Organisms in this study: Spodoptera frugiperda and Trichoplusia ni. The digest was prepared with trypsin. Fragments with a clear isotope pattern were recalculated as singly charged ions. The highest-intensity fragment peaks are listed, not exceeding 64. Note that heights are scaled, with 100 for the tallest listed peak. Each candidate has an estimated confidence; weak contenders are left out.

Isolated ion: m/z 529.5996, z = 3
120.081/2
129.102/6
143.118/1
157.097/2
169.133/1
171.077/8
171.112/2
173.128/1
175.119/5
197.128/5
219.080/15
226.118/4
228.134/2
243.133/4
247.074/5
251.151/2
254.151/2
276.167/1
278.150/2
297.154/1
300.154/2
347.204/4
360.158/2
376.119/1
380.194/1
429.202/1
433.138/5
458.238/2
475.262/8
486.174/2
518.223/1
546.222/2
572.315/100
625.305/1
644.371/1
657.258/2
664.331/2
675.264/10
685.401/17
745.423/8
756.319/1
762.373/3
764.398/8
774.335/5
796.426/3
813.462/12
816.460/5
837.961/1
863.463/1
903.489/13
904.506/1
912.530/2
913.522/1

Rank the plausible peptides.
DMEGLEVQLPQATR
Assignment confidence: 99%

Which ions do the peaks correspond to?
143.118 int GL-CO | 171.112 int GL | 175.119 y1 | 219.080 a2 | 226.118 int PQ | 228.134 int VQ | 243.133 int LE | 247.074 b2 | 276.167 y2 | 278.150 y5-NH3++ | 297.154 int PQA | 300.154 int EGL | 347.204 y3 | 376.119 b3 | 433.138 b4 | 458.238 y4-NH3 | 475.262 y4 | 546.222 b5 | 572.315 y5 | 657.258 b6-H2O | 675.264 b6 | 685.401 y6 | 756.319 b7-H2O | 774.335 b7 | 796.426 y7-NH3 | 813.462 y7 | 912.530 y8

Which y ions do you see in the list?
y1, y2, y3, y4, y5, y6, y7 and y8.

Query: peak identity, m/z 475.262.
The peak at m/z 475.262 is the ion y4, which here means the last 4 residues (QATR), charge 1+.